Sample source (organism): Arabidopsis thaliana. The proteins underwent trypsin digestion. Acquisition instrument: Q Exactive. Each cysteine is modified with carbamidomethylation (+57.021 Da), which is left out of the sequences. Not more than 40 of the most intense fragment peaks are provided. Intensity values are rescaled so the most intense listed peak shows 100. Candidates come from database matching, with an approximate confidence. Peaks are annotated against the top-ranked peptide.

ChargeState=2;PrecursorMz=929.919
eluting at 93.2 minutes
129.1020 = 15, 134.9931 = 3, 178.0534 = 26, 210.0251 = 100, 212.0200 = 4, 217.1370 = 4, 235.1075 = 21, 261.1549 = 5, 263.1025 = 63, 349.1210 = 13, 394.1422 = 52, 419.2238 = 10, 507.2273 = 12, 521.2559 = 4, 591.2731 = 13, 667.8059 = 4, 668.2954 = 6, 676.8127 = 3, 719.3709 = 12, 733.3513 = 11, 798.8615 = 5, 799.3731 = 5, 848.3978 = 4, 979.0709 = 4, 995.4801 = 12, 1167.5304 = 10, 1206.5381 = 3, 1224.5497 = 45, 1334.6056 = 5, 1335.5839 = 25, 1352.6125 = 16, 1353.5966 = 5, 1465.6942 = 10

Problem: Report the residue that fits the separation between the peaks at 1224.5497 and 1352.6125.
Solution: A difference of 128.0628 is observed; it matches glutamine (Q), residue mass 128.0586.

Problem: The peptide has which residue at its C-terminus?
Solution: Lysine, written K.

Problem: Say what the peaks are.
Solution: 261.1549: y3+ | 419.2238: y5+ | 591.2731: y7+ | 719.3709: y8+ | 848.3978: y9+ | 995.4801: y10+ | 1167.5304: y12+ | 1224.5497: y13+ | 1352.6125: y14+ | 676.8127: y14++ | 1465.6942: y15+ | 733.3513: y15++ | 798.8615: y16++ | 263.1025: b2+ | 394.1422: b3+ | 507.2273: b4+ | 129.1020: y1-H2O+ | 1206.5381: y13-H2O+ | 1334.6056: y14-H2O+ | 1335.5839: y14-NH3+ | 667.8059: y14-H2O++ | 668.2954: y14-NH3++ | 235.1075: a2+

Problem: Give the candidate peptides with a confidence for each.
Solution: DFMIQGGDFEKGN[+0.9840]GTGGK (prob. 0.95)

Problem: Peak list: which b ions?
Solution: b2, b3 and b4.